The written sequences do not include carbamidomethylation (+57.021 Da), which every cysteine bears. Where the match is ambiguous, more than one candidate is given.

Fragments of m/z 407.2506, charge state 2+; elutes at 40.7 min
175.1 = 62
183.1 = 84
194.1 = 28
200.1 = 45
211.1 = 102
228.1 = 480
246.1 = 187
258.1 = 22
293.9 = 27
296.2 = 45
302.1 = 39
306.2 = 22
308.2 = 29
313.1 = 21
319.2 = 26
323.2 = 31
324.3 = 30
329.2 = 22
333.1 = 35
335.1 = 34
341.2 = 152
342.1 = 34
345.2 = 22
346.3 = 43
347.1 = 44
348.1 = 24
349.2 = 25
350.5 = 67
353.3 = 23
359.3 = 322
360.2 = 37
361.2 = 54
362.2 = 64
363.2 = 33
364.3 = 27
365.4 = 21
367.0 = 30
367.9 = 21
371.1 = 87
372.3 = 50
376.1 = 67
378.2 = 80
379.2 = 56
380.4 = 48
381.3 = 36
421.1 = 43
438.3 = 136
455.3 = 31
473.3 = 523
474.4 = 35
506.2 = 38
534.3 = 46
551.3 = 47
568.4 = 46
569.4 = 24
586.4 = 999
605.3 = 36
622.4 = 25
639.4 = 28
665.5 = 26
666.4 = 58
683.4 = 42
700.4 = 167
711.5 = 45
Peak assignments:
m/z 586.4: y5
m/z 473.3: y4
m/z 228.1: b2
m/z 359.3: y3
m/z 246.1: y2
m/z 700.4: y6
m/z 341.2: b3
m/z 438.3: b4-17
m/z 211.1: b2-17
m/z 175.1: y1
m/z 551.3: b5-17
m/z 568.4: b5
m/z 200.1: a2
m/z 360.2: y3 13C
m/z 474.4: y4 13C
m/z 455.3: b4
m/z 323.2: b3-18
m/z 639.4: b6
m/z 622.4: b6-17
Ranked matches:
* LNLNLAR, 0.99
Modified residues: none
Formula: C35H64N12O10
Theoretical neutral mass: 812.4868 Da
Mass error: -0.2 ppm
Share of listed intensity explained: 66%
Backbone bonds with an ion: 6 of 6
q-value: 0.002
Observed mass: 812.487 Da
Peptide ends: one end was not made by the enzyme
Residues the ladder does not order: none

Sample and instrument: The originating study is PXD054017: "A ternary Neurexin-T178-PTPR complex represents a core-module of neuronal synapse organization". Species listed for the study: Mus musculus and Rattus norvegicus. Experimental condition: material: brain membrane fraction; genotype: HA-NLGN1 knock-in; treatment: affinity purification with anti-HA-NLGN1; method: Orbitrap Elite, CID top10. Proteins were digested with trypsin. Fragment tolerance: 0.5 m/z.